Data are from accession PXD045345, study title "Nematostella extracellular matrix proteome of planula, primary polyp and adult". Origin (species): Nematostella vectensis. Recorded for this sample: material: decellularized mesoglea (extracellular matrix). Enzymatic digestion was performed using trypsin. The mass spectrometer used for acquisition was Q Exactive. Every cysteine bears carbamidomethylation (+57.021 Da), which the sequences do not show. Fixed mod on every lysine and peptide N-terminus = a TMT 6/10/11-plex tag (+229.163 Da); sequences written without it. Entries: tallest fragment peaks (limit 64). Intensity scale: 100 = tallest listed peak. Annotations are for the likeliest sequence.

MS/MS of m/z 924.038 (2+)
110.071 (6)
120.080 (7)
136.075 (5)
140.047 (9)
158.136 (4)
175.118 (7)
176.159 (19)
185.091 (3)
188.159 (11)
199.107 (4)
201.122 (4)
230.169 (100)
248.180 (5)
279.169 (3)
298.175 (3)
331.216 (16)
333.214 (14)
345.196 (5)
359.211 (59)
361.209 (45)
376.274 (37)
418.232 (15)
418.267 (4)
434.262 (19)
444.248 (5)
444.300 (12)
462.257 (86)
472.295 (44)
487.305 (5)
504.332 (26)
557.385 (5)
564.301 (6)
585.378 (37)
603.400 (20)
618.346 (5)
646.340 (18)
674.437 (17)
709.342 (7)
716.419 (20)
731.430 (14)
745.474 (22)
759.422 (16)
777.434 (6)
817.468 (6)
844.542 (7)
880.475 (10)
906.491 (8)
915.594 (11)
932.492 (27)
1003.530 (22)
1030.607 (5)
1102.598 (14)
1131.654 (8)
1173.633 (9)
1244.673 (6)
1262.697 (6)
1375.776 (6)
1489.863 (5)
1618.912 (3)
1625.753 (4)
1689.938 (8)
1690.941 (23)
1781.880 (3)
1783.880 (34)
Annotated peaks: 230.169 [tag ion] | 331.216 [a1] | 359.211 [b1] | 376.274 [y1] | 444.300 [a2] | 472.295 [b2] | 487.305 [y2-NH3] | 504.332 [y2] | 557.385 [a3] | 585.378 [b3] | 603.400 [y3] | 674.437 [y4] | 716.419 [b4] | 745.474 [y5] | 817.468 [b5] | 844.542 [y6] | 932.492 [b6] | 1003.530 [b7] | 1030.607 [y8] | 1102.598 [b8] | 1131.654 [y9] | 1173.633 [b9] | 1244.673 [b10] | 1262.697 [y10] | 1375.776 [y11]
Peptide call: EILMTDAVAAVQK
Confidence: 0.99
Elemental formula: C76[13C]8H145N17[15N]2O24S
Monoisotopic mass: 1846.0640 Da
Bond coverage: 12 of 12
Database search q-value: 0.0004